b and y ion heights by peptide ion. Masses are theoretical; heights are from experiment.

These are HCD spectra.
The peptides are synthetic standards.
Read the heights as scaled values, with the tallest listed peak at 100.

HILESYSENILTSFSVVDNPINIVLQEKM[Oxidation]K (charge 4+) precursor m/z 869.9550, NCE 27
1) 147.113 (5) y1
2) 251.150 (17) b2
3) 294.148 (4) y2
4) 364.234 (4) b3
5) 415.706 (3) b7²⁺
6) 422.243 (5) y3
7) 480.227 (4) b8²⁺
8) 493.277 (8) b4
9) 537.249 (24) b9²⁺
10) 551.286 (7) y4
11) 580.309 (12) b5
12) 593.791 (62) b10²⁺
13) 650.333 (24) b11²⁺
14) 664.884 (8) y11²⁺
15) 679.344 (7) y5
16) 700.856 (18) b12²⁺
17) 721.905 (12) y12²⁺
18) 743.372 (21) b6
19) 744.372 (9) b13²⁺
20) 779.419 (29) y13²⁺
21) 792.428 (14) y6
22) 828.953 (58) y14²⁺
23) 830.404 (12) b7
24) 878.487 (31) y15²⁺
25) 891.497 (9) y7
26) 922.003 (100) y16²⁺
27) 959.447 (31) b8
28) 966.504 (3) y25³⁺
29) 995.538 (50) y17²⁺
30) 1039.054 (55) y18²⁺
31) 1073.490 (80) b9
32) 1089.577 (77) y19²⁺
33) 1118.624 (11) y9
34) 1146.119 (54) y20²⁺
35) 1186.574 (62) b10
36) 1299.658 (20) b11
37) 1328.761 (10) y11
38) 1442.804 (7) y12
39) 1557.830 (4) y13

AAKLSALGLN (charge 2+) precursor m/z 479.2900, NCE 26
1) 133.061 (100) y1
2) 143.081 (4) b2
3) 246.145 (11) y2
4) 271.176 (3) b3
5) 303.166 (8) y3
6) 328.211 (1) b7²⁺
7) 356.721 (4) b8²⁺
8) 384.261 (8) b4
9) 413.263 (3) b9²⁺
10) 416.250 (4) y4
11) 471.293 (5) b5
12) 487.287 (3) y5
13) 542.330 (10) b6
14) 574.320 (1) y6
15) 655.414 (21) b7
16) 687.404 (1) y7
17) 712.435 (67) b8
18) 815.499 (8) y8
19) 825.519 (39) b9
20) 886.536 (1) y9

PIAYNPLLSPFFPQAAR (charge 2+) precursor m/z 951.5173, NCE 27
1) 175.119 (4) y1
2) 211.144 (16) b2
3) 246.156 (3) y2
4) 282.181 (32) b3
5) 445.245 (14) b4
6) 445.252 (14) y4
7) 559.287 (30) b5
8) 656.340 (4) b6
9) 672.377 (13) y12²⁺
10) 689.373 (6) y6
11) 769.424 (8) b7
12) 882.508 (16) b8
13) 933.494 (63) y8
14) 969.540 (12) b9
15) 1020.526 (75) y9
16) 1133.610 (21) y10
17) 1246.694 (6) y11
18) 1343.747 (100) y12
19) 1360.730 (4) b12
20) 1457.783 (27) b13
21) 1457.790 (27) y13
22) 1620.853 (8) y14
23) 1691.890 (10) y15

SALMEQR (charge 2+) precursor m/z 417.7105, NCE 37
1) 159.076 (38) b2
2) 175.119 (45) y1
3) 272.160 (9) b3
4) 303.178 (69) y2
5) 432.220 (44) y3
6) 563.261 (100) y4
7) 676.345 (54) y5
8) 747.382 (5) y6

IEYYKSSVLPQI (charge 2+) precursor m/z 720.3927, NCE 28
1) 132.102 (1) y1
2) 243.134 (22) b2
3) 260.160 (7) y2
4) 357.213 (100) y3
5) 406.197 (7) b3
6) 470.297 (9) y4
7) 485.748 (1) b8²⁺
8) 542.290 (1) b9²⁺
9) 569.261 (2) b4
10) 590.816 (2) b10²⁺
11) 599.329 (1) y10²⁺
12) 654.845 (1) b11²⁺
13) 697.356 (2) b5
14) 743.430 (1) y7
15) 784.388 (2) b6
16) 871.525 (2) y8
17) 970.488 (9) b8
18) 1034.588 (3) y9
19) 1083.572 (33) b9
20) 1180.625 (2) b10
21) 1197.651 (7) y10
22) 1308.683 (1) b11
23) 1326.694 (1) y11

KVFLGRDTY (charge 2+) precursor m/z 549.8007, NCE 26
1) 182.081 (3) y1
2) 228.171 (13) b2
3) 283.129 (2) y2
4) 375.239 (4) b3
5) 408.740 (4) b7²⁺
6) 436.219 (2) y7²⁺
7) 459.264 (6) b8²⁺
8) 485.753 (1) y8²⁺
9) 488.323 (5) b4
10) 545.345 (1) b5
11) 554.257 (1) y4
12) 611.278 (23) y5
13) 701.446 (1) b6
14) 724.362 (21) y6
15) 816.473 (3) b7
16) 871.431 (100) y7
17) 917.520 (1) b8
18) 970.499 (41) y8

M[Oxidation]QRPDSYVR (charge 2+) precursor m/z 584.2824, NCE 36
1) 175.119 (70) y1
2) 274.187 (2) y2
3) 276.101 (4) b2
4) 368.685 (9) y6²⁺
5) 432.202 (4) b3
6) 437.251 (3) y3
7) 446.735 (8) y7²⁺
8) 510.765 (16) y8²⁺
9) 524.283 (80) y4
10) 639.310 (5) y5
11) 644.282 (20) b5
12) 731.314 (5) b6
13) 736.362 (100) y6
14) 894.377 (17) b7
15) 993.446 (4) b8

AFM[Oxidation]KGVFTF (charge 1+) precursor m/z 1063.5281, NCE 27
1) 219.113 (8) b2
2) 366.148 (37) b3
3) 494.243 (20) b4
4) 551.265 (29) b5
5) 650.333 (100) b6
6) 698.387 (45) y6
7) 797.401 (66) b7
8) 845.423 (17) y7
9) 898.449 (30) b8

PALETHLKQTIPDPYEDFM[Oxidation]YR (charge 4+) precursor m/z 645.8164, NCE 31
1) 169.097 (46) b2
2) 175.119 (21) y1
3) 282.181 (17) b3
4) 316.647 (6) y4²⁺
5) 338.182 (18) y2
6) 411.224 (14) b4
7) 411.571 (8) b11³⁺
8) 482.265 (24) b13³⁺
9) 485.218 (19) y3
10) 509.788 (7) b9²⁺
11) 514.616 (22) b14³⁺
12) 560.311 (49) b10²⁺
13) 568.740 (78) y8²⁺
14) 616.854 (99) b11²⁺
15) 632.286 (34) y4
16) 649.330 (18) b6
17) 665.380 (9) b12²⁺
18) 674.779 (9) y10²⁺
19) 722.893 (54) b13²⁺
20) 747.313 (73) y5
21) 762.414 (29) b7
22) 771.420 (10) b14²⁺
23) 876.356 (100) y6
24) 890.509 (11) b8
25) 1039.419 (27) y7
26) 1136.472 (23) y8
27) 1232.700 (7) b11

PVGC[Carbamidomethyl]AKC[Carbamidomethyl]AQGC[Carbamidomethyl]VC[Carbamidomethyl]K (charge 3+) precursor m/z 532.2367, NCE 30
1) 147.113 (5) y1
2) 197.128 (17) b2
3) 254.150 (2) b3
4) 307.143 (11) y2
5) 387.175 (2) b7²⁺
6) 406.212 (3) y3
7) 414.181 (2) b4
8) 422.694 (3) b8²⁺
9) 485.218 (4) b5
10) 491.699 (2) y8²⁺
11) 515.234 (1) b10²⁺
12) 555.746 (4) y9²⁺
13) 566.242 (2) y4
14) 591.265 (6) y10²⁺
15) 613.313 (3) b6
16) 623.264 (14) y5
17) 644.783 (2) b12²⁺
18) 671.280 (7) y11²⁺
19) 699.791 (100) y12²⁺
20) 749.325 (42) y13²⁺
21) 751.323 (6) y6
22) 822.360 (8) y7
23) 982.390 (10) y8
24) 1110.485 (2) y9

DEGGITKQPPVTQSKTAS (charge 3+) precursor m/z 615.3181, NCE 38
1) 106.050 (15) y1
2) 177.087 (6) y2
3) 245.077 (100) b2
4) 278.135 (6) y3
5) 302.098 (24) b3
6) 359.120 (64) b4
7) 361.688 (3) y7²⁺
8) 406.230 (24) y4
9) 415.206 (7) b8²⁺
10) 459.748 (10) y9²⁺
11) 463.733 (9) b9²⁺
12) 472.204 (16) b5
13) 493.262 (43) y5
14) 508.275 (48) y10²⁺
15) 512.259 (5) b10²⁺
16) 573.251 (14) b6
17) 621.320 (12) y6
18) 686.875 (3) y13²⁺
19) 701.346 (15) b7
20) 722.368 (42) y7
21) 743.417 (2) y14²⁺
22) 800.439 (6) y16²⁺
23) 821.436 (14) y8
24) 829.405 (73) b8
25) 918.489 (23) y9
26) 1015.542 (73) y10

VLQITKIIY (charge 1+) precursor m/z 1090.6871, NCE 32
1) 213.160 (10) b2
2) 341.218 (100) b3
3) 454.302 (32) b4
4) 536.344 (10) y4
5) 555.350 (26) b5
6) 637.392 (9) y5
7) 683.445 (17) b6
8) 796.529 (83) b7
9) 909.613 (28) b8

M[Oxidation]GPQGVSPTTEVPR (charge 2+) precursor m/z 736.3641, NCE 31
1) 175.119 (4) y1
2) 205.064 (7) b2
3) 272.172 (23) y2
4) 302.117 (4) b3
5) 371.240 (10) y3
6) 400.219 (1) y7²⁺
7) 430.175 (11) b4
8) 487.197 (7) b5
9) 500.283 (3) y4
10) 585.809 (1) y11²⁺
11) 586.265 (14) b6
12) 601.330 (4) y5
13) 634.336 (35) y12²⁺
14) 662.846 (3) y13²⁺
15) 673.297 (4) b7
16) 702.378 (3) y6
17) 799.431 (48) y7
18) 886.463 (100) y8
19) 985.531 (18) y9
20) 1042.553 (51) y10
21) 1101.488 (6) b11
22) 1170.611 (5) y11
23) 1267.664 (3) y12
24) 1324.686 (2) y13

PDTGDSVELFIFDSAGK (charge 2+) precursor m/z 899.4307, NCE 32
1) 147.113 (28) y1
2) 204.134 (47) y2
3) 213.087 (100) b2
4) 275.171 (29) y3
5) 314.135 (46) b3
6) 362.203 (62) y4
7) 477.230 (56) y5
8) 486.183 (86) b5
9) 573.215 (30) b6
10) 624.299 (99) y6
11) 672.284 (14) b7
12) 737.383 (75) y7
13) 801.326 (24) b8
14) 884.451 (80) y8
15) 914.410 (27) b9
16) 997.535 (51) y9
17) 1061.479 (16) b10
18) 1126.578 (87) y10
19) 1174.563 (14) b11
20) 1225.646 (32) y11
21) 1312.678 (35) y12
22) 1484.727 (25) y14
23) 1585.774 (27) y15